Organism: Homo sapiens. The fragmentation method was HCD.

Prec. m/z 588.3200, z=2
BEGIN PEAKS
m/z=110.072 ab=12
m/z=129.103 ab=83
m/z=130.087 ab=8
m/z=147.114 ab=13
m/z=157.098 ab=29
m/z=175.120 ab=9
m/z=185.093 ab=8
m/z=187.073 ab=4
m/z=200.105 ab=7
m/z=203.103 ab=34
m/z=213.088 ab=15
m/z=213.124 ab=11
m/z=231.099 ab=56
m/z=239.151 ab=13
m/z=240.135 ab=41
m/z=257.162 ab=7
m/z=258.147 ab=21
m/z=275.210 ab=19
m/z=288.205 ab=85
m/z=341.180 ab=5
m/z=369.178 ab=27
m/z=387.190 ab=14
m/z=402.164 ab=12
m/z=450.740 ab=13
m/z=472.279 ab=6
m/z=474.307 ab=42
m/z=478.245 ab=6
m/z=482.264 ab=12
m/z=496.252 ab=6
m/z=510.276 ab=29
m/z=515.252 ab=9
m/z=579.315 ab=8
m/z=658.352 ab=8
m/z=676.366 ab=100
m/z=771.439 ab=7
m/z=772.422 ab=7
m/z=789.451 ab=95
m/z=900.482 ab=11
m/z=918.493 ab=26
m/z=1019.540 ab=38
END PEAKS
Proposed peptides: {"GVTELSDAQKK": 0.99}
Modified residues: none | Formula: C49H86N14O19 | Mass error: +5.2 ppm | Share of listed intensity explained: 81% | Bond coverage: 7 of 10 | Protein: SURP and G-patch domain-containing protein 1 (SUGP1, Q8IWZ8) | Measured neutral mass: 1174.625 Da
Matched peaks: y1 = 147.114 | y2 = 275.210 | y4 = 474.307 | y6 = 676.366 | y7 = 789.451 | y8 = 918.493 | y9 = 1019.540 | y9 2+ = 510.276 | b2 = 157.098 | b3 = 258.147 | b4 = 387.190 | y1-NH3 = 130.087 | y6-H2O = 658.352 | y7-H2O = 771.439 | y7-NH3 = 772.422 | y8-H2O = 900.482 | b3-H2O = 240.135 | b4-H2O = 369.178 | b5-H2O = 482.264 | a2 = 129.103 | parent-H2O 2+ = 579.315 | internal DA = 187.073 | internal AQ = 200.105 | internal TE-CO = 203.103 | internal TE-H2O = 213.088 | internal TE = 231.099 | internal QK = 257.162 | internal SDAQ = 402.164